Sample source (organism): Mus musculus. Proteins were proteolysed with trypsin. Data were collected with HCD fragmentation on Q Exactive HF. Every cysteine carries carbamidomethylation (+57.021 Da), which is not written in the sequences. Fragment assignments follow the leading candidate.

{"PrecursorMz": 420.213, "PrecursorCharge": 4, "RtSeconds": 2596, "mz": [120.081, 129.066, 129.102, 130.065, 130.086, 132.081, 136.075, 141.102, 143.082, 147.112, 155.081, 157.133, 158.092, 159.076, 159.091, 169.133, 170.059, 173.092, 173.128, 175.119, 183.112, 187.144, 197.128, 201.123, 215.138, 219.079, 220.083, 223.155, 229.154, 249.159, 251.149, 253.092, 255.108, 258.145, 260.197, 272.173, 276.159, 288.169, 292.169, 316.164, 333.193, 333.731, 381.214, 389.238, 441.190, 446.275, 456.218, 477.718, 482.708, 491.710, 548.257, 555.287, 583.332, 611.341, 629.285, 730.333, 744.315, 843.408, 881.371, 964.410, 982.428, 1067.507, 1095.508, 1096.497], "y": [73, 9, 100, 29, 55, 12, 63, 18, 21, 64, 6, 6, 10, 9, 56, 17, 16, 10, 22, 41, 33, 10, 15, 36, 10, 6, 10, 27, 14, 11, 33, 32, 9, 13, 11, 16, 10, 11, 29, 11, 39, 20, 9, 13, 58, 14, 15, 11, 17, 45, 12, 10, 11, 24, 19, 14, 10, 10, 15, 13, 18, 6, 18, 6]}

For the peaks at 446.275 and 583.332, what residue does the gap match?
The difference is 137.057, which corresponds to histidine (H), residue mass 137.059.

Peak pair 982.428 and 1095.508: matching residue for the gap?
The spacing comes out at 113.080. That corresponds to leucine or isoleucine (L/I), residue mass 113.084.

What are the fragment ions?
129.102 is y1-H2O+; 147.112 is y1+; 441.190 is b7++; 159.091 is W immonium; 130.086 is y1-NH3+; 491.710 is b8++; 333.193 is y2+; 253.092 is b2+; 292.169 is y4++; 982.428 is b8+; 1095.508 is b9+; 482.708 is b8-H2O++; 881.371 is b7+; 446.275 is y3+; 964.410 is b8-H2O+; 548.257 is b9++; 316.164 is y2-NH3+; 583.332 is y4+; 1067.507 is a9+

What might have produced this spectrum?
1. HDIRDEDTIHIWK, 99%

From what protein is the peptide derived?
Plexin-B2 (Plxnb2, B2RXS4), residues 1672 to 1684; the same sequence is also encoded elsewhere (other genes: 1).

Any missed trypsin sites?
missed=1; after R4.